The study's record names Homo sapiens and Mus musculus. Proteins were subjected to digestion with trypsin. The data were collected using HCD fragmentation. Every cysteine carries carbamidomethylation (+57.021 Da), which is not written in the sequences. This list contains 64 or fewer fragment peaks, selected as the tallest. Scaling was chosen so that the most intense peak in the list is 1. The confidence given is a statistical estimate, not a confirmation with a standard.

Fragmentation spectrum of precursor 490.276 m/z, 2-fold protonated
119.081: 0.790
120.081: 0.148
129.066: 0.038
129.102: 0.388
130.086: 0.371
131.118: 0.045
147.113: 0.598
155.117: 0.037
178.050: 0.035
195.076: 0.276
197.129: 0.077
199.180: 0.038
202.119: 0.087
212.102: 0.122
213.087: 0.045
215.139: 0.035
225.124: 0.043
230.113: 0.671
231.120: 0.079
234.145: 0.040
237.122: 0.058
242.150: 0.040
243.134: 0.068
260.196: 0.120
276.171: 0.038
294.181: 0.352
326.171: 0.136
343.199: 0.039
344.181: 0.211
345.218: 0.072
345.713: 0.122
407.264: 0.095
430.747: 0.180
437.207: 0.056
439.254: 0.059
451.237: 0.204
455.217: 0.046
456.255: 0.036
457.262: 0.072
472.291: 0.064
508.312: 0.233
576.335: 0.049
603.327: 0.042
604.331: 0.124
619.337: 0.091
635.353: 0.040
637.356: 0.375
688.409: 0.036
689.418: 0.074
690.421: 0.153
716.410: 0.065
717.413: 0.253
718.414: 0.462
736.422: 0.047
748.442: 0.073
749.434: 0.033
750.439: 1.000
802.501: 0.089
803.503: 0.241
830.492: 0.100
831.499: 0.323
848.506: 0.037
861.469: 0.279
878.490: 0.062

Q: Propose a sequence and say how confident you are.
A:
  TQIETLFK, 99%

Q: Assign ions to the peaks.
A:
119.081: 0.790 none
120.081: 0.148 Imm-F
129.066: 0.038 none
129.102: 0.388 y1-H2O
130.086: 0.371 y1-NH3
131.118: 0.045 none
147.113: 0.598 y1
155.117: 0.037 none
178.050: 0.035 none
195.076: 0.276 none
197.129: 0.077 int TL-H2O
199.180: 0.038 none
202.119: 0.087 a2
212.102: 0.122 b2-H2O
213.087: 0.045 b2-NH3
215.139: 0.035 int TL
225.124: 0.043 int IE-H2O
230.113: 0.671 b2
231.120: 0.079 none
234.145: 0.040 none
237.122: 0.058 none
242.150: 0.040 int QI
243.134: 0.068 int IE
260.196: 0.120 none
276.171: 0.038 y2-H2O
294.181: 0.352 y2
326.171: 0.136 b3-NH3
343.199: 0.039 b3
344.181: 0.211 int IET
345.218: 0.072 none
345.713: 0.122 none
407.264: 0.095 y3
430.747: 0.180 y7-H2O++
437.207: 0.056 none
439.254: 0.059 none
451.237: 0.204 none
455.217: 0.046 b4-NH3
456.255: 0.036 none
457.262: 0.072 int IETL
472.291: 0.064 none
508.312: 0.233 y4
576.335: 0.049 none
603.327: 0.042 none
604.331: 0.124 none
619.337: 0.091 none
635.353: 0.040 none
637.356: 0.375 y5
688.409: 0.036 none
689.418: 0.074 none
690.421: 0.153 none
716.410: 0.065 none
717.413: 0.253 none
718.414: 0.462 none
736.422: 0.047 none
748.442: 0.073 none
749.434: 0.033 none
750.439: 1.000 y6
802.501: 0.089 none
803.503: 0.241 none
830.492: 0.100 none
831.499: 0.323 none
848.506: 0.037 none
861.469: 0.279 y7-NH3
878.490: 0.062 y7

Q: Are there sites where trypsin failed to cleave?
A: No, none.